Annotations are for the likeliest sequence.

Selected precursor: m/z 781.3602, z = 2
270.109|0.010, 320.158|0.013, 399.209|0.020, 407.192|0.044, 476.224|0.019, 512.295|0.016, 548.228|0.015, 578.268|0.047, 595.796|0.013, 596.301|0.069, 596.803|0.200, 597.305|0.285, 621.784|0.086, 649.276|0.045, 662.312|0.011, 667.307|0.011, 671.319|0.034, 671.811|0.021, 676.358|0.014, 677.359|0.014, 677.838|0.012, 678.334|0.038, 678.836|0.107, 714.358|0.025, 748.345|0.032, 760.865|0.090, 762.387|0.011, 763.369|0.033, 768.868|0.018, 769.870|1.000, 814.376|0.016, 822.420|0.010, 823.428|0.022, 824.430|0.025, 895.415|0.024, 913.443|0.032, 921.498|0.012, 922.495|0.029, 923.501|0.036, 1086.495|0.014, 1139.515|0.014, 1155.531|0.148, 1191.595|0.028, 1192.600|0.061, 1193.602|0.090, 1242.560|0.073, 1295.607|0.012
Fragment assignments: y4 at 548.228, y5 +T at 649.276, y6 +V at 748.345, y7 +F at 895.415, y9 +PY at 1155.531, y9^2 at 578.268, y10 +S at 1242.560, y10^2 at 621.784, y11^2 +V at 671.319, b3 +GYV at 320.158, b4 +S at 407.192, b6 +PY at 667.307, b7 +F at 814.376, b8 +V at 913.443, y11-H2O^2 at 662.312
Possible sequences:
* GYVSPYFVTDQ(deam)ER - 0.95
PTMs: deamidation on Q11
Error: -2.4 ppm
Explained intensity: 21%
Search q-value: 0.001
Stretches of unproven order: G1-Y2, P5-Y6, D10-R13

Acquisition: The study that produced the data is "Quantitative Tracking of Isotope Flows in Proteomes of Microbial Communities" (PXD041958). The proteins underwent trypsin digestion. Data were collected with CID fragmentation on LTQ Orbitrap Velos.